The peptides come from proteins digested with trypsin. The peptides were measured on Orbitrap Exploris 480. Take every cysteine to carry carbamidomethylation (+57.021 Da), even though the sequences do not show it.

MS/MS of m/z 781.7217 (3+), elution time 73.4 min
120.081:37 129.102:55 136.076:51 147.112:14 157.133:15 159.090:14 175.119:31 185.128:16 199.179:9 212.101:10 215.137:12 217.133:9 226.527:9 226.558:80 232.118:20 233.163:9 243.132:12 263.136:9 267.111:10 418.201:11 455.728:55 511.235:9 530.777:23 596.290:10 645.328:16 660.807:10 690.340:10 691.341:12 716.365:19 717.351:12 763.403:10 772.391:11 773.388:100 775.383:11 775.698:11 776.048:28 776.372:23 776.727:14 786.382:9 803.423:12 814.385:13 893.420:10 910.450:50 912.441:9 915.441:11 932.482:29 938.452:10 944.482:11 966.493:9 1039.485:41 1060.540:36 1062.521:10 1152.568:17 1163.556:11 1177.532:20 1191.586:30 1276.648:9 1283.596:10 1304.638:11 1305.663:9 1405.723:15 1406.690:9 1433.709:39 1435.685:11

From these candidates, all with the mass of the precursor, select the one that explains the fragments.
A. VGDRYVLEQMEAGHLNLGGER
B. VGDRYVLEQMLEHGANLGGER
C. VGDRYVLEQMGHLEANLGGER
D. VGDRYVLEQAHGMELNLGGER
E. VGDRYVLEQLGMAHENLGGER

(B)
Matching b and y ions: 11 for A, 18 for B, 12 for C, 7 for D and 7 for E.

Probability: 0.99
Peak labels:
m/z 773.388: y8
m/z 129.102: a2
m/z 455.728: y9++
m/z 136.076: imm(Y)
m/z 910.450: y9
m/z 1039.485: y10
m/z 1433.709: b12
m/z 1060.540: b9
m/z 175.119: y1
m/z 1191.586: b10
m/z 932.482: b8
m/z 776.048: parent-NH3+++
m/z 530.777: b9++
m/z 716.365: y7
m/z 1152.568: y11
m/z 645.328: y6
m/z 814.385: b14++
m/z 215.137: int(LE-CO)
m/z 243.132: int(LE)
m/z 717.351: b12++
m/z 418.201: y4
m/z 915.441: b8-NH3
m/z 893.420: y9-NH3
m/z 596.290: b10++
m/z 1283.596: y12
m/z 263.136: int(YV)
m/z 511.235: y10-H2O++